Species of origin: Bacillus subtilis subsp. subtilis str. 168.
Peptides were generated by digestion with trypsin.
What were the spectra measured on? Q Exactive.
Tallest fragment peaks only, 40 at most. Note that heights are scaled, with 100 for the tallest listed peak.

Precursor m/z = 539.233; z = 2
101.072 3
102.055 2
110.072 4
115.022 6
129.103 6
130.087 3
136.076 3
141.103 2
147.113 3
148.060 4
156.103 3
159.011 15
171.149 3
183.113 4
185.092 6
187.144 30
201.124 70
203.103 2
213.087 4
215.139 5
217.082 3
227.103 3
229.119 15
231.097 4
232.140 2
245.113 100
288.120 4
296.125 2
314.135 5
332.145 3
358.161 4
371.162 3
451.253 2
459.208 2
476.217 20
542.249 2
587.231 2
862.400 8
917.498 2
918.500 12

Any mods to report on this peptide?
No.

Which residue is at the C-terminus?
Glutamate, E.

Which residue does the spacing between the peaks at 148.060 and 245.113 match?
The difference is 97.053, which corresponds to proline (P), residue mass 97.053.

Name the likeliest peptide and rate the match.
DIETTEGSPE - 0.99

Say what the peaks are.
- 102.06: immonium E
- 148.06: y(1)
- 185.09: internal SP
- 201.12: a(2)
- 203.10: internal TT
- 213.09: internal ET-18
- 227.10: y(2)-18
- 229.12: b(2)
- 231.10: internal ET
- 245.11: y(2)
- 288.12: internal TEG
- 314.14: y(3)-18
- 332.15: y(3)
- 358.16: b(3)
- 459.21: b(4)
- 542.25: b(5)-18

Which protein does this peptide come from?
Alpha-acetolactate decarboxylase (alsD, Q04777), residues 246 to 255.

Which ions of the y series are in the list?
y1, y2 and y3.